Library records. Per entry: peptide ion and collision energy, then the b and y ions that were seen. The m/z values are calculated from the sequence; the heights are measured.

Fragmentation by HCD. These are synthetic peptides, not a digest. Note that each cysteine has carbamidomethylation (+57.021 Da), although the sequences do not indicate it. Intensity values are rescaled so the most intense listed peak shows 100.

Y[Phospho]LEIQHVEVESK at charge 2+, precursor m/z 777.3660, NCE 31
```text
147.113|42 (y1)
234.145|98 (y2)
357.121|100 (b2)
363.187|34 (y3)
414.217|6 (y7 2+)
462.256|32 (y4)
486.164|42 (b3)
534.788|19 (y9 2+)
546.742|8 (b8 2+)
591.298|33 (y5)
599.309|32 (y10 2+)
655.851|7 (y11 2+)
690.367|33 (y6)
827.426|75 (y7)
864.365|23 (b6)
955.484|48 (y8)
963.434|26 (b7)
1068.568|31 (y9)
1092.476|44 (b8)
1191.545|21 (b9)
1197.611|19 (y10)
1320.587|40 (b10)
1407.619|7 (b11)
```

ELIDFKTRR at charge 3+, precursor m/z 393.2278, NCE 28
```text
175.119|7 (y1)
216.638|1 (y3 2+)
243.134|2 (b2)
280.685|7 (y4 2+)
354.219|55 (y5 2+)
411.733|100 (y6 2+)
468.275|87 (y7 2+)
524.817|8 (y8 2+)
```

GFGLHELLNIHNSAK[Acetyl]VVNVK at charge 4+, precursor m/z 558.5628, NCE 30
```text
147.113|17 (y1)
205.097|13 (b2)
246.181|16 (y2)
262.119|3 (b3)
279.684|3 (y5 2+)
360.224|22 (y3)
364.737|10 (y6 2+)
459.293|55 (y4)
512.262|3 (b5)
558.361|100 (y5)
569.322|14 (y10 2+)
616.333|8 (b11 2+)
619.683|27 (y16 3+)
673.354|29 (b12 2+)
676.385|77 (y18 3+)
682.886|14 (y12 2+)
716.870|23 (b13 2+)
728.466|18 (y6)
739.428|11 (y13 2+)
752.389|26 (b14 2+)
754.388|8 (b7)
795.970|7 (y14 2+)
837.442|22 (b15 2+)
860.491|12 (y15 2+)
867.472|3 (b8)
1000.579|11 (y9)
1094.599|4 (b10)
1137.637|3 (y10)
```

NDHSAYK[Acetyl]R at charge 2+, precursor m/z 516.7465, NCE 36
```text
175.119|28 (y1)
345.224|4 (y2)
367.136|9 (b3)
402.212|31 (y6 2+)
508.288|10 (y3)
579.325|36 (y4)
666.357|100 (y5)
803.416|13 (y6)
```

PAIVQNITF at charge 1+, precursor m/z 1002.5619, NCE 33
```text
169.097|58 (b2)
267.134|5 (y2)
282.181|100 (b3)
381.250|50 (b4)
509.308|44 (b5)
622.320|3 (y5)
623.351|58 (b6)
721.388|2 (y6)
736.435|33 (b7)
837.483|5 (b8)
```

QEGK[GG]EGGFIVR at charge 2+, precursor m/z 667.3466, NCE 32
```text
175.119|22 (y1)
258.108|12 (b2)
274.187|13 (y2)
315.130|3 (b3)
387.271|12 (y3)
510.285|7 (y8 2+)
534.340|6 (y4)
538.796|4 (y9 2+)
591.361|15 (y5)
648.383|100 (y6)
777.425|100 (y7)
1019.563|8 (y8)
1076.585|48 (y9)
1205.627|4 (y10)
```